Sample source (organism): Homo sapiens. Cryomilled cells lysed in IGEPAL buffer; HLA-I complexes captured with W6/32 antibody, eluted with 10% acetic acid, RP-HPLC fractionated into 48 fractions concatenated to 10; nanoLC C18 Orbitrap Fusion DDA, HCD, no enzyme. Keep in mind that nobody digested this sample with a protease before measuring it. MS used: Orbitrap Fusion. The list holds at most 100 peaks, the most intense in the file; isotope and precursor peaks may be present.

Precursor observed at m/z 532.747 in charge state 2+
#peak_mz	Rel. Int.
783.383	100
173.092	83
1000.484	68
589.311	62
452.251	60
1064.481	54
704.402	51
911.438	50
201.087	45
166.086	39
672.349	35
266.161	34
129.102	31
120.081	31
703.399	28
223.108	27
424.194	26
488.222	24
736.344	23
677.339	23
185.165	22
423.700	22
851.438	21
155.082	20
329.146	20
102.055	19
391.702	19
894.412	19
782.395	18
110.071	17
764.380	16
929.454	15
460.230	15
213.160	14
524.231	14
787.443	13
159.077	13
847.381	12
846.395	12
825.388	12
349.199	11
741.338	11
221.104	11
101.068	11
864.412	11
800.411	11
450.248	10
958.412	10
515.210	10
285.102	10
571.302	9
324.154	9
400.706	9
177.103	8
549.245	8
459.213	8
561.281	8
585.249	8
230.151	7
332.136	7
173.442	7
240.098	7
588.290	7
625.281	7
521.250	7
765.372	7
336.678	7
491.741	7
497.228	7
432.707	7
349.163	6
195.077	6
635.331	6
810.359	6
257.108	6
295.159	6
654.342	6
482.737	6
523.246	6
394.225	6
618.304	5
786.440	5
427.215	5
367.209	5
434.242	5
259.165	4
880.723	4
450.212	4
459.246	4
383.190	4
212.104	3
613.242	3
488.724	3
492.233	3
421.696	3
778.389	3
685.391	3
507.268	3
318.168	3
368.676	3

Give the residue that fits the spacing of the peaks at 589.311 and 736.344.
The separation is 147.033, consistent with methionine (M) with oxidation at residue mass 147.035.

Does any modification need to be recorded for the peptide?
Yes; oxidation on M4.

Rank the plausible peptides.
AEQM[Oxidation]HKTGF
Estimated confidence: secure, 99%

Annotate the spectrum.
  102.055 immonium E
  110.071 immonium H
  120.081 immonium F
  166.086 y1
  173.092 a2
  201.087 b2
  223.108 y2
  295.159 y5++
  324.154 y3
  329.146 b3
  336.678 y6-CH4SO++
  349.199 HKT-H2O internal
  367.209 HKT internal
  368.676 y6++
  400.706 y7-CH4SO++
  421.696 b7++
  423.700 y7-H2O++
  424.194 y7-NH3++
  432.707 y7++
  434.242 y4-H2O
  450.212 b8++
  452.251 y4
  488.222 y8-H2O++
  488.724 y8-H2O++ M+1
  497.228 y8++
  524.231 prec-NH3++
  549.245 b5-CH4SO
  571.302 y5-H2O
  585.249 a5
  589.311 y5
  613.242 b5
  672.349 y6-CH4SO
  677.339 b6-CH4SO
  736.344 y6
  741.338 b6
  778.389 b7-CH4SO
  800.411 y7-CH4SO
  846.395 y7-H2O
  847.381 y7-NH3
  864.412 y7
  929.454 y8-CH4SO
  1064.481 prec

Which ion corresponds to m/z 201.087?
The signal at m/z 201.087 is annotated b2: the first 2 residues (AE), charge 1+.